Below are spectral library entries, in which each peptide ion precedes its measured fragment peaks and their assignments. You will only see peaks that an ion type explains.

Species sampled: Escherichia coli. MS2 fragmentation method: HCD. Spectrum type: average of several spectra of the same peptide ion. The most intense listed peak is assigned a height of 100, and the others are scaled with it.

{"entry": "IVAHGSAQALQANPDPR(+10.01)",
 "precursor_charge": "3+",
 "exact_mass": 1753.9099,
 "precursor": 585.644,
 "mz": [101.0713, 110.0715, 185.1273, 185.1649, 213.1597, 282.1798, 421.2542, 636.3481, 679.3397, 764.4055, 807.3907, 835.4424],
 "I": [5, 100, 12, 3, 3, 43, 2, 2, 2, 5, 2, 7],
 "label": ["immonium Q", "immonium H", "y1", "a2", "b2", "y2", "b4", "b7", "y6", "b8", "y7", "b9"]}
Certainty: high

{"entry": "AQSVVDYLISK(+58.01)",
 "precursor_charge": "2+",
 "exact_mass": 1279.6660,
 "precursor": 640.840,
 "mz": [136.0760, 172.1078, 183.0766, 187.1080, 200.1031, 205.1184, 269.1246, 270.1087, 279.0972, 287.1358, 292.1503, 368.1910, 378.1662, 392.1806, 405.2352, 491.2510, 505.2653, 518.3171, 632.3206, 681.3822, 796.4061, 895.4754, 994.5454, 1081.5732],
 "I": [19, 7, 63, 14, 100, 14, 38, 6, 10, 28, 51, 20, 13, 19, 37, 19, 10, 17, 7, 14, 23, 33, 12, 23],
 "label": ["immonium Y", "a2", "b2-17", "y1-18", "b2", "y1", "b3-18", "b3-17", "internal DY", "b3", "y2", "b4-18", "internal VDY", "internal DYL", "y3", "internal VDYL", "internal DYLI", "y4", "parent-17^2", "y5", "y6", "y7", "y8", "y9"]}
Certainty: high